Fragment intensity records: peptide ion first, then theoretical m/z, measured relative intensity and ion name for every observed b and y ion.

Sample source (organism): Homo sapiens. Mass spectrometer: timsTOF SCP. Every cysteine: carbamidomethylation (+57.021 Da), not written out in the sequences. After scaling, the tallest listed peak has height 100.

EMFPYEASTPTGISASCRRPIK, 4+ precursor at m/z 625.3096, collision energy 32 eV
* m=260.20 i=27 (y(2))
* m=261.09 i=13 (b(2))
* m=357.25 i=22 (y(3))
* m=408.16 i=28 (b(3))
* m=505.21 i=20 (b(4))
* m=537.80 i=26 (y(9)(2+))
* m=594.34 i=39 (y(10)(2+))
* m=622.85 i=25 (y(11)(2+))
* m=668.27 i=18 (b(5))
* m=673.37 i=30 (y(12)(2+))
* m=721.90 i=100 (y(13)(2+))
* m=772.42 i=19 (y(14)(2+))
* m=797.32 i=15 (b(6))
* m=815.94 i=34 (y(15)(2+))
* m=851.46 i=27 (y(16)(2+))
* m=868.35 i=26 (b(7))
* m=915.98 i=27 (y(17)(2+))
* m=997.51 i=27 (y(18)(2+))
* m=1056.43 i=12 (b(9))
* m=1074.58 i=6 (y(9))

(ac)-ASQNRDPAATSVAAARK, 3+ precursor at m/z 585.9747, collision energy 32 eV
* m=308.20 i=34 (y(6)(2+))
* m=351.72 i=28 (y(7)(2+))
* m=357.66 i=27 (b(6)(2+))
* m=374.25 i=22 (y(3))
* m=402.24 i=18 (y(8)(2+))
* m=406.19 i=46 (b(7)(2+))
* m=437.76 i=25 (y(9)(2+))
* m=441.71 i=30 (b(8)(2+))
* m=445.29 i=39 (y(4))
* m=477.23 i=22 (b(9)(2+))
* m=516.33 i=100 (y(5))
* m=521.80 i=24 (y(11)(2+))
* m=527.75 i=22 (b(10)(2+))
* m=571.27 i=20 (b(11)(2+))
* m=579.32 i=23 (y(12)(2+))
* m=615.39 i=67 (y(6))
* m=657.37 i=22 (y(13)(2+))
* m=702.43 i=33 (y(7))
* m=714.32 i=49 (b(6))
* m=714.39 i=27 (y(14)(2+))
* m=727.36 i=11 (b(15)(2+))
* m=803.47 i=23 (y(8))
* m=811.37 i=9 (b(7))
* m=821.93 i=15 (y(16)(2+))
* m=874.51 i=13 (y(9))
* m=882.41 i=19 (b(8))
* m=945.55 i=9 (y(10))
* m=953.44 i=23 (b(9))
* m=1054.49 i=9 (b(10))
* m=1141.52 i=27 (b(11))
* m=1240.59 i=9 (b(12))

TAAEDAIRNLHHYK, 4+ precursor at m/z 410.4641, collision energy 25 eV
* m=310.18 i=100 (y(2))
* m=447.24 i=62 (y(3))
* m=528.28 i=39 (b(10)(2+))
* m=576.33 i=92 (y(9)(2+))
* m=633.84 i=47 (y(10)(2+))
* m=698.36 i=33 (y(11)(2+))
* m=733.88 i=69 (y(12)(2+))
* m=967.52 i=52 (y(7))

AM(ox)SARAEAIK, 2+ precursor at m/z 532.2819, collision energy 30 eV
* m=260.20 i=100 (y(2))
* m=733.33 i=44 (b(7))
* m=758.45 i=51 (y(7))
* m=804.37 i=36 (b(8))
* m=845.48 i=60 (y(8))
* m=917.45 i=46 (b(9))

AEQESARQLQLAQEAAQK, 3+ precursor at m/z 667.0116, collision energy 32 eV
* m=275.17 i=36 (y(2))
* m=329.15 i=17 (b(3))
* m=346.21 i=44 (y(3))
* m=373.20 i=57 (y(7)(2+))
* m=386.68 i=49 (b(7)(2+))
* m=417.25 i=62 (y(4))
* m=429.74 i=61 (y(8)(2+))
* m=450.71 i=48 (b(8)(2+))
* m=458.19 i=46 (b(4))
* m=493.77 i=58 (y(9)(2+))
* m=507.25 i=41 (b(9)(2+))
* m=545.22 i=54 (b(5))
* m=546.29 i=16 (y(5))
* m=550.31 i=50 (y(10)(2+))
* m=571.28 i=100 (b(10)(2+))
* m=616.26 i=13 (b(6))
* m=627.83 i=49 (b(11)(2+))
* m=663.34 i=50 (b(12)(2+))
* m=674.35 i=30 (y(6))
* m=692.39 i=39 (y(12)(2+))
* m=727.37 i=47 (b(13)(2+))
* m=727.91 i=45 (y(13)(2+))
* m=745.38 i=41 (y(7))
* m=771.42 i=81 (y(14)(2+))
* m=772.36 i=4 (b(7))
* m=791.89 i=27 (b(14)(2+))
* m=827.41 i=33 (b(15)(2+))
* m=835.94 i=81 (y(15)(2+))
* m=858.47 i=46 (y(8))
* m=862.93 i=22 (b(16)(2+))
* m=899.97 i=70 (y(16)(2+))
* m=900.42 i=35 (b(8))
* m=926.96 i=56 (b(17)(2+))
* m=986.53 i=23 (y(9))
* m=1013.50 i=25 (b(9))
* m=1141.56 i=25 (b(10))
* m=1254.64 i=29 (b(11))
* m=1325.68 i=26 (b(12))

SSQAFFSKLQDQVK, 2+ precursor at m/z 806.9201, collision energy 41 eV
* m=246.18 i=100 (y(2))
* m=303.13 i=63 (b(3))
* m=374.17 i=60 (b(4))
* m=489.27 i=32 (y(4))
* m=521.24 i=83 (b(5))
* m=617.33 i=39 (y(5))
* m=730.41 i=88 (y(6))
* m=945.54 i=78 (y(8))
* m=1092.60 i=45 (y(9))
* m=1239.60 i=27 (b(11))
* m=1239.67 i=32 (y(10))
* m=1310.71 i=15 (y(11))